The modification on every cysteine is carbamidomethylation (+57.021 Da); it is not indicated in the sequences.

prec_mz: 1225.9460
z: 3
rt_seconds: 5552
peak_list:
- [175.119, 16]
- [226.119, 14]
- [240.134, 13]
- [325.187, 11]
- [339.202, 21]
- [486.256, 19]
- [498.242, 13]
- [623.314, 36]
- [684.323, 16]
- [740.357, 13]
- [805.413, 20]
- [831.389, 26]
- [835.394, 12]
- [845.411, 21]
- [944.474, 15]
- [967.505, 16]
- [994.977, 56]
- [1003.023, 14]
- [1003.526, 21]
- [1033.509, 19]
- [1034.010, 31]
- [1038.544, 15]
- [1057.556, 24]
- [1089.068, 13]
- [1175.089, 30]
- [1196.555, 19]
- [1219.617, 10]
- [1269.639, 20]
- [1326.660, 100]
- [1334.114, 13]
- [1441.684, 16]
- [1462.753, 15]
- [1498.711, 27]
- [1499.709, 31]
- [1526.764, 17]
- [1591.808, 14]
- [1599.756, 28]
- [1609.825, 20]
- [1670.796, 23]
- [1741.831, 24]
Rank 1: no confident match
Precursor neutral mass: 3674.816 Da

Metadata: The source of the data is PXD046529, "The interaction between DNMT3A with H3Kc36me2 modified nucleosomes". Species: Homo sapiens. Experimental condition: material: recombinant DNMT3A1 (1-427) in complex with H3Kc36me2 nucleosomes; treatment: EDC/sulfo-NHS cross-linking; extract: gel bands above DNMT3A1 1-427, tryptic digest. The enzyme used for digestion was trypsin. Tandem mass spectra were obtained on Orbitrap Fusion Lumos.